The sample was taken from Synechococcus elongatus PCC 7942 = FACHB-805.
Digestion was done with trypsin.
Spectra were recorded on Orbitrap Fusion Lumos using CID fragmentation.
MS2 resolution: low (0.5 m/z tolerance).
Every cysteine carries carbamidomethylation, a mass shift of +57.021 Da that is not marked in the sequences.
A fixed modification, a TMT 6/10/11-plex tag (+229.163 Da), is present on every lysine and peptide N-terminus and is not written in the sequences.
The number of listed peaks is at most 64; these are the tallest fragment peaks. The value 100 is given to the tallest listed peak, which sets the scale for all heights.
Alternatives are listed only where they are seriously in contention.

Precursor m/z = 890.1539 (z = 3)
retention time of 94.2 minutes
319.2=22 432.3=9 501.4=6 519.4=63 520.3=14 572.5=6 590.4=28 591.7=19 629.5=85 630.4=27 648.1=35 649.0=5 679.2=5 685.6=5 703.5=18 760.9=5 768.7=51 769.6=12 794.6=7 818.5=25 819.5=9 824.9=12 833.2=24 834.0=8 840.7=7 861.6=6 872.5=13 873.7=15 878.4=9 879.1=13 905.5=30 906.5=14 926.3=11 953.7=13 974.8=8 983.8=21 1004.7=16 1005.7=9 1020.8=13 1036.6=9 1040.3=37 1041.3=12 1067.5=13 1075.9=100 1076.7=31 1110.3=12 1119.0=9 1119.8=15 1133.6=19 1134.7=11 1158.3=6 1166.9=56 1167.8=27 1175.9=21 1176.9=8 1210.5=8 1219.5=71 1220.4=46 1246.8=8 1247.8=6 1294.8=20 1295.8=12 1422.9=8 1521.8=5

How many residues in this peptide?
The peptide has 23 residues.

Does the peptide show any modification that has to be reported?
No, none.

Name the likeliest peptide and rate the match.
ASQIPNLNNIQLEVSDLASLSGR (99%)

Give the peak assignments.
m/z 319.2: y3
m/z 432.3: y4
m/z 519.4: y5
m/z 590.4: y6
m/z 703.5: y7
m/z 818.5: y8
m/z 905.5: y9
m/z 1004.7: y10
m/z 1133.6: y11
m/z 1246.8: y12
m/z 1020.8: y19++
m/z 629.5: b4
m/z 840.7: b6
m/z 953.7: b7
m/z 1067.5: b8
m/z 1294.8: b10
m/z 648.1: b10++
m/z 1422.9: b11
m/z 768.7: b12++
m/z 833.2: b13++
m/z 926.3: b15++
m/z 983.8: b16++
m/z 1040.3: b17++
m/z 1075.9: b18++
m/z 1119.0: b19++
m/z 1219.5: b21++
m/z 501.4: y5-H2O
m/z 685.6: y7-H2O
m/z 679.2: y13-H2O++
m/z 873.7: b14-H2O++
m/z 974.8: b16-H2O++
m/z 1110.3: b19-H2O++
m/z 1166.9: b20-H2O++
m/z 1175.9: b20++ or y22-H2O++
m/z 520.3: y5 isotope
m/z 630.4: b4 isotope
m/z 819.5: y8 isotope
m/z 906.5: y9 isotope
m/z 1005.7: y10 isotope
m/z 1134.7: y11 isotope
m/z 1295.8: b10 isotope

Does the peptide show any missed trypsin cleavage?
Count: 0.